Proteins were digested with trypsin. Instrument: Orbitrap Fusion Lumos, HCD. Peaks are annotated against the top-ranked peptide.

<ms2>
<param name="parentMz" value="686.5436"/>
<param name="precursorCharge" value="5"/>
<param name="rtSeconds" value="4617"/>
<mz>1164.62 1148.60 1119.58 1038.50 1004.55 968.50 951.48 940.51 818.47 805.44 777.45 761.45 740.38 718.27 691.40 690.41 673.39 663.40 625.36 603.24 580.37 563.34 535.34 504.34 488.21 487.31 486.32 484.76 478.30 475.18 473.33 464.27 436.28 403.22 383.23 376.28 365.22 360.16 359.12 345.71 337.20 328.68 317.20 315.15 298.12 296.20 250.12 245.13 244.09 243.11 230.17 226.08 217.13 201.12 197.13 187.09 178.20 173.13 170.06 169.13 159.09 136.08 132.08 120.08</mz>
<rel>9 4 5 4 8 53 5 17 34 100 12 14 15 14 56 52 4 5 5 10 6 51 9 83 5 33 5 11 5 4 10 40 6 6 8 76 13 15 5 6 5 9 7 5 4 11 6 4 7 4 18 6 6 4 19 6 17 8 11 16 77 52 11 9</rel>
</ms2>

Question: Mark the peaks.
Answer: 376.28: y1, 504.34: y2, 690.41: y3, 345.71: y3^2+, 761.45: y4, 818.47: y5, 1004.55: y6, 1119.58: y7, 317.20: b1, 464.27: b2, 563.34: b3, 691.40: b4, 805.44: b5, 968.50: b6, 1164.62: b8, 486.32: y2-18, 487.31: y2-17, 337.20: y3-17^2+, 673.39: b4-18, 951.48: b6-17, 436.28: a2, 535.34: a3, 663.40: a4, 777.45: a5, 940.51: a6, 169.13: internal PV-28, 173.13: internal SI-28, 197.13: internal PV, 201.12: internal SI, 217.13: internal PF-28, 243.11: internal QN, 244.09: internal DQ, 245.13: internal PF, 296.20: internal PVV, 315.15: internal WQ, 359.12: internal DQD, 360.16: internal DPF, 383.23: internal PVVS, 475.18: internal DPFD, 488.21: internal PFDQ, 603.24: internal PFDQD, 625.36: internal PVVSIE, 718.27: internal PFDQDD, 120.08: immonium F, 136.08: immonium Y, 159.09: immonium W, 230.17: whole tag

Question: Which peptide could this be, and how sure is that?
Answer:
* (+229.16)-SFVQNYPVVSIEDPFDQDDWGAWQK(+229.16) (99%)